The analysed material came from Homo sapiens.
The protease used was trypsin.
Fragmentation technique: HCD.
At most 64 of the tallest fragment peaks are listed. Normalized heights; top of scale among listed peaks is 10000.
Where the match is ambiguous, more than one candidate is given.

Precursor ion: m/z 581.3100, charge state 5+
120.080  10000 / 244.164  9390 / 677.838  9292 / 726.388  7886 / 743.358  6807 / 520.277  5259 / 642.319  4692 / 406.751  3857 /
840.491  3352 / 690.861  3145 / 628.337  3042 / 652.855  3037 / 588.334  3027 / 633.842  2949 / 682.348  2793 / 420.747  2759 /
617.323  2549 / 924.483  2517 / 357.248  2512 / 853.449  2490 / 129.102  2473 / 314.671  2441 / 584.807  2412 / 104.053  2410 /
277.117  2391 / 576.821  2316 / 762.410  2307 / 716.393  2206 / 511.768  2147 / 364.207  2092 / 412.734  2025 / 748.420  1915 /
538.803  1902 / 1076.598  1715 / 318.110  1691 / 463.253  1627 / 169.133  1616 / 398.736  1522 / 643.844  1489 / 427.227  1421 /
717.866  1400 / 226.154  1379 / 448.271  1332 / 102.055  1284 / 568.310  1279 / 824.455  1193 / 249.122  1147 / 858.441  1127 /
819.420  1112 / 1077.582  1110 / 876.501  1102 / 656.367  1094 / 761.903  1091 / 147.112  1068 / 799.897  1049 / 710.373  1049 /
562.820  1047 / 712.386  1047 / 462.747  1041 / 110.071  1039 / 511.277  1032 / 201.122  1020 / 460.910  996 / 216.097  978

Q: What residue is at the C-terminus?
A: It is lysine (K).

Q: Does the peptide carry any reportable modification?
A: No, nothing to report.

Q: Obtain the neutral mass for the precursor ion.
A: In daltons, 2901.514, from (m/z − 1.00728) × 5.

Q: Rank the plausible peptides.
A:
1. LRKDDPVTNLNNAFEVAEKYLDIPK - 0.99

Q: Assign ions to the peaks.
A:
imm(F)	120.080
y(2)	244.164
b(13)++	726.388
b(9)++	520.277
b(12)++	690.861
b(5)	628.337
y(11)++	652.855
y(10)++	588.334
b(11)++	633.842
b(12)-NH3++	682.348
y(3)	357.248
y(1)-H2O	129.102
b(5)++	314.671
int FE	277.117
b(10)++	576.821
b(9)-NH3++	511.768
b(7)++	412.734
y(6)	748.420
y(9)++	538.803
y(9)	1076.598
b(8)++	463.253
y(11)-H2O++	643.844
b(13)-NH3++	717.866
y(2)-H2O	226.154
imm(E)	102.055
b(10)-NH3++	568.310
b(7)	824.455
int FE-CO	249.122
y(13)++	761.903
y(1)	147.112
b(9)-H2O++	511.277
int VT	201.122
b(12)+++	460.910
int TN	216.097
Another precursor seems to contribute: KRLEEALMADMLAHVEELAR/4 at m/z 582.06, with y(5) 617.323, b(5) 656.367, y(6) 716.393, b(7) 840.491, y(7) 853.449, y(8) 924.483